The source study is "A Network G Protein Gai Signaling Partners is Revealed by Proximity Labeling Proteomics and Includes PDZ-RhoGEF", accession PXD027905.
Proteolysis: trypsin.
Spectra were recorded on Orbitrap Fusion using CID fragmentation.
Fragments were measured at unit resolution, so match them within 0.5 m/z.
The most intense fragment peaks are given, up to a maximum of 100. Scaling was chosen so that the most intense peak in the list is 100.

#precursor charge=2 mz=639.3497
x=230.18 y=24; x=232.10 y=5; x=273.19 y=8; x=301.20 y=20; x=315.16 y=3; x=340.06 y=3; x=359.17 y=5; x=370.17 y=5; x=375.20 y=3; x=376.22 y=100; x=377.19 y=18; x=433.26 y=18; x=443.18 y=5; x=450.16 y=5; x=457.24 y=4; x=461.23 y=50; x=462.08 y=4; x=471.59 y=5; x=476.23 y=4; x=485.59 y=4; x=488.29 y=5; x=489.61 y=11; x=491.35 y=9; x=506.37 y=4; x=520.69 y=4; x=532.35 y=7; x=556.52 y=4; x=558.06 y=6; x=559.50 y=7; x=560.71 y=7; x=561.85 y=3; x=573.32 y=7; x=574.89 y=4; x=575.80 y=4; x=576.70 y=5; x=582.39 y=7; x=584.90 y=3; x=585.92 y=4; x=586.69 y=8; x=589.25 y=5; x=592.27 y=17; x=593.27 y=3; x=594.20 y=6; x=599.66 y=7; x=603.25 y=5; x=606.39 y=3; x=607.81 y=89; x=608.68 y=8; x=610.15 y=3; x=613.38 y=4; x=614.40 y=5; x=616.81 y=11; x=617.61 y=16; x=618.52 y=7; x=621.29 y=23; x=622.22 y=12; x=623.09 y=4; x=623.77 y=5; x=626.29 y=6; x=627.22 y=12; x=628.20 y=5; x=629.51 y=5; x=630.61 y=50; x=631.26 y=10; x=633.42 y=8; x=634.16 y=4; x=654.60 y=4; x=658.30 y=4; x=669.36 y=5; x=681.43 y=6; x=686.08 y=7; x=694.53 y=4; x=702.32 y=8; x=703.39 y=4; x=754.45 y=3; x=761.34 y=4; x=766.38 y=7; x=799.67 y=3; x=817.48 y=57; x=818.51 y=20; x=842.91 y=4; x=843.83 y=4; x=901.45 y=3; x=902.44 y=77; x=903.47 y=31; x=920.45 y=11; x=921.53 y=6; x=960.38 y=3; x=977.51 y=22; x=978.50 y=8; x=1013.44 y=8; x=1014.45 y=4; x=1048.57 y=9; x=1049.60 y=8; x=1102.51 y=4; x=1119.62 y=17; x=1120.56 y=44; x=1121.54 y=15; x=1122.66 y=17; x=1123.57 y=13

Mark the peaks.
- 273.19: a1
- 301.20: b1
- 376.22: y1
- 377.19: y1 isotope
- 433.26: a2
- 443.18: b2-H2O
- 461.23: b2
- 462.08: b2 isotope
- 491.35: y2
- 592.27: y3
- 593.27: y3 isotope
- 630.61: parent-H2O++
- 669.36: b4-NH3
- 817.48: y5
- 818.51: y5 isotope
- 902.44: b6
- 903.47: b6 isotope
- 977.51: y6
- 978.50: y6 isotope

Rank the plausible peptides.
[+229.1629]-AC[+57.0215]PQTDK[+229.1629] (prob. 0.98)

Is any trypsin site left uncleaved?
No missed cleavages.

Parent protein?
Histone-lysine N-methyltransferase SETD2 (SETD2, Q9BYW2), residues 1124 to 1130.

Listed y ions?
y1, y2, y3, y5 and y6.

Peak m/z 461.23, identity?
You are looking at b2 at m/z 461.23, which corresponds to the first 2 residues (AC), charge 1+.